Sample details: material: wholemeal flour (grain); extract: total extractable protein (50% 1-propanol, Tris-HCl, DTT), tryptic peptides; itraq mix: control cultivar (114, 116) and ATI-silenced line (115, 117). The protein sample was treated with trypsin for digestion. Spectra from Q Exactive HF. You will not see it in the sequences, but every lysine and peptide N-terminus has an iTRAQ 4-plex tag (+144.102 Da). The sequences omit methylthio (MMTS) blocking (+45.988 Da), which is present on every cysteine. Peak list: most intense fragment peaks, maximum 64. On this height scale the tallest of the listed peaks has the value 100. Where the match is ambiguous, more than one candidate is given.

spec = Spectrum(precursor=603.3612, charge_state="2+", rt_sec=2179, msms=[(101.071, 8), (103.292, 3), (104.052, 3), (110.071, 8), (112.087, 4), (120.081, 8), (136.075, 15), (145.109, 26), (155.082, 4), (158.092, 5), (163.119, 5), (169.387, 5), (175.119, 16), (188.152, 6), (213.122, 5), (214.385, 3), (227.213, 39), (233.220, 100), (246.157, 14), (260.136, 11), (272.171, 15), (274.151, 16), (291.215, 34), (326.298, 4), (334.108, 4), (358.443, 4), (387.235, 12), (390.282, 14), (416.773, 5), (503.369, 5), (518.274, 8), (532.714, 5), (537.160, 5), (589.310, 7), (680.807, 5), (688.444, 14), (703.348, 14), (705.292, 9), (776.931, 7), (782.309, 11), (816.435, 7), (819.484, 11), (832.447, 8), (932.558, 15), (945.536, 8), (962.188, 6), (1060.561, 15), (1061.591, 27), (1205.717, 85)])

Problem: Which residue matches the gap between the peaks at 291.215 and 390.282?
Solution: Difference 99.067, in line with valine (V) (residue mass 99.068).

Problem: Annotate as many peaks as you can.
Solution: 291.22 is y1 +K | 390.28 is y2 +V | 503.37 is y3 +L | 688.44 is y5 +AN | 819.48 is y6 +M | 274.15 is b1 +E | 387.24 is b2 +L | 518.27 is b3 +M | 589.31 is b4 +A | 703.35 is b5 +N | 816.44 is b6 +L | 246.16 is a1 | 1205.72 is prec | 104.05 is immonium M | 145.11 is intact tag

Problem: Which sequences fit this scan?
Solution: ELMANLVK, almost certain

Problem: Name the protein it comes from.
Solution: phosphoglucomutase (alpha-D-glucose-1,6-bisphosphate-dependent) (TRITD_4Av1G192620, A0A9R0W376, Triticum turgidum), residues 529 to 536 (not unique: other genes encoding it, 5).

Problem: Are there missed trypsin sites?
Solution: None were missed.

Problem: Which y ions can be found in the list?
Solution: y1, y2, y3, y5 and y6.